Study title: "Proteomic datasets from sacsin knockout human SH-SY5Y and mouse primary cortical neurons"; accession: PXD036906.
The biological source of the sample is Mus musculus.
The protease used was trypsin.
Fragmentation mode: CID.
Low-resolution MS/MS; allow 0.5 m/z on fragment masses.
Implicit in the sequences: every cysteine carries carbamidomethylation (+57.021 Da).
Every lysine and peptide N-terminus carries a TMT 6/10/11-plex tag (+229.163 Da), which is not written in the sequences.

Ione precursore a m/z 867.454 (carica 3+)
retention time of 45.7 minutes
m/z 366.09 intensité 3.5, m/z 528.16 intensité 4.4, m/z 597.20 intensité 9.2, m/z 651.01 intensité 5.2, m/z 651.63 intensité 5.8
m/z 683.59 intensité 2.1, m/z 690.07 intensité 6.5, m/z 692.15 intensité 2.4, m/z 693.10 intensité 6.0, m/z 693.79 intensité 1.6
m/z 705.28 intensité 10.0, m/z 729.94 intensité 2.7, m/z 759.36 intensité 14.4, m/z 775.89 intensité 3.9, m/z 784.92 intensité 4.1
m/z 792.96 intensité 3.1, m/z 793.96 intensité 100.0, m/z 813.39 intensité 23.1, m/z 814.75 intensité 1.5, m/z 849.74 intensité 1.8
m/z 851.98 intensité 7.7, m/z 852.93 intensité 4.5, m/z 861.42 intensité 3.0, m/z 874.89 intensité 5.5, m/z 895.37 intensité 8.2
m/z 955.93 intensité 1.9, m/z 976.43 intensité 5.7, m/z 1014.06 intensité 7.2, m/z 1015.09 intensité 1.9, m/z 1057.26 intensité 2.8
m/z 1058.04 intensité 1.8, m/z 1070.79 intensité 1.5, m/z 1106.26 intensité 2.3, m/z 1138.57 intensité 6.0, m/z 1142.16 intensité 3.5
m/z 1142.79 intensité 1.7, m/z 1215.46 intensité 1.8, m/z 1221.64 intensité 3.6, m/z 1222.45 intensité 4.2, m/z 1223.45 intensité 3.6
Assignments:
b13(2+): 729.94
b20(2+): 1106.26
Match: SSGPSLAGTVESRPQTPLSEASGR, about even, 60%